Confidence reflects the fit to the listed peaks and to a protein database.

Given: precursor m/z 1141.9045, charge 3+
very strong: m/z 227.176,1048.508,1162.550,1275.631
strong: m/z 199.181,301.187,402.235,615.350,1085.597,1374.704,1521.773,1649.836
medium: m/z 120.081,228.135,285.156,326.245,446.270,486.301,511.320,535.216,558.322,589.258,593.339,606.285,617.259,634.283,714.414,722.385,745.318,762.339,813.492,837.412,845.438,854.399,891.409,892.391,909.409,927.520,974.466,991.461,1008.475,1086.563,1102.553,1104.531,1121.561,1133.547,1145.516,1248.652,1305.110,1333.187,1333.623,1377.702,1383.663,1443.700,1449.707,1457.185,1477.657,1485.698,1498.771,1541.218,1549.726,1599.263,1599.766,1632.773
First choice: IIVQGFTGSEGTFHAEQMIEYGTNVVGGVTPGK (fairly high)
Modifications: none
Formula: C152H235N39O49S
Theoretical neutral mass: 3422.6817 Da
Matched intensity: 38%
From protein: Succinate--CoA ligase [ADP-forming] subunit alpha (sucD, F0RCP9)
Protein's organism: Cellulophaga lytica
Observed mass: 3422.692 Da
Residues whose order the peaks leave open: T7-I19, G22-T23, G28-V29, P31-K33
Matched peaks:
- 120.08: Imm-F
- 199.18: a2
- 227.18: b2
- 285.16: internal VQG
- 301.19: y3
- 326.25: b3
- 402.24: y4
- 511.32: b5
- 558.32: y6
- 615.35: y7
- 714.41: y8
- 813.49: y9
- 927.52: y10
- 1085.60: y12
- 1248.65: y13
- 1377.70: y14
- 1383.66: y27^2+
- 1457.19: y28^2+
- 1485.70: y29^2+
- 1541.22: y30-NH3^2+
- 1549.73: y30^2+
- 1599.26: y31^2+
- 1599.77: y31^2+ isotope
Another precursor seems to contribute: FDTNGVQFVINPNDEFGLTR/2 at m/z 1142.06, with y4 446.27, b5 535.22, y5 593.34, b6 634.28, y6 722.39, b7 762.34, y7 837.41, b8 909.41, b9 1008.48, y9 1048.51, b10 1121.56, y10 1162.55, y11 1275.63, y12 1374.70, y13 1521.77, y14 1649.84

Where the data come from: Species listed for the study: Cellulophaga lytica and Pseudosulfitobacter pseudonitzschiae. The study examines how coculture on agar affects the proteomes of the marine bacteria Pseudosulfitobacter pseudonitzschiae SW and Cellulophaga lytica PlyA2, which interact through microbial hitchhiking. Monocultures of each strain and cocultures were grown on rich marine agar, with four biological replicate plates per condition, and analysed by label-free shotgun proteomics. Sample conditions: material: cells from agar colonies; medium: RMAR agar (1.2% agar). Digestion was done with trypsin. Instrument = Orbitrap Exploris 480; fragmentation = HCD.